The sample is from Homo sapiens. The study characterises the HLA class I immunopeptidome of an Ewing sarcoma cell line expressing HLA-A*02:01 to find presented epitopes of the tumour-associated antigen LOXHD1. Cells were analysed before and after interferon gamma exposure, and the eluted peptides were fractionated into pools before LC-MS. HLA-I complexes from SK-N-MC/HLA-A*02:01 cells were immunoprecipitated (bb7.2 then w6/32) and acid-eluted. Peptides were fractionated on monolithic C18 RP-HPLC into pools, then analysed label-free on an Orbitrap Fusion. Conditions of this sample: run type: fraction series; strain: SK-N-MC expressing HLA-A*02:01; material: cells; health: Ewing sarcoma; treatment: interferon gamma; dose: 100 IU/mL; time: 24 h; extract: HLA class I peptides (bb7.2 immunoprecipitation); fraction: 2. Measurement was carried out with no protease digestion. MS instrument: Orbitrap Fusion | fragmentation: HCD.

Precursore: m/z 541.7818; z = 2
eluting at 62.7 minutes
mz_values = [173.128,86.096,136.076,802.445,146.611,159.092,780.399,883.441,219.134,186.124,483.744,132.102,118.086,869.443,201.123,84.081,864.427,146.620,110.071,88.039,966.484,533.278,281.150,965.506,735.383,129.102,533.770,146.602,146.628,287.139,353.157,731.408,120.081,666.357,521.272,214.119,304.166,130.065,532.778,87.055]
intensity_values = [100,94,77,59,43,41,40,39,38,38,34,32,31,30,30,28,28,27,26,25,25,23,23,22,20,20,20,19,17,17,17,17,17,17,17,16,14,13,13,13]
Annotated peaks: y1 (132.102), y2 (219.134), y7 (869.443), b2 (214.119), b6 (735.383), b7 (864.427), y2-H2O (201.123), a1 (87.055), a2 (186.124), precursor-H2O²⁺ (532.778), imm(K-NH3) (84.081), imm(L/I) (86.096), imm(F) (120.081)
Proposed sequence: NVM[Oxidation]KFVESI (0.99)
Theoretical neutral mass: 1081.5478 Da
Share of listed intensity explained: 33%
Backbone bonds with an ion: 4 of 8
Source protein: E3 ubiquitin-protein ligase HUWE1 (HUWE1, Q7Z6Z7)
Location: 772-780
Likely interfering peptide: SLSQHINWV/2 at m/z 542.28, with y1 (118.086), y2 (304.166), b6 (666.357), b7 (780.399), y7 (883.441), b8 (966.484)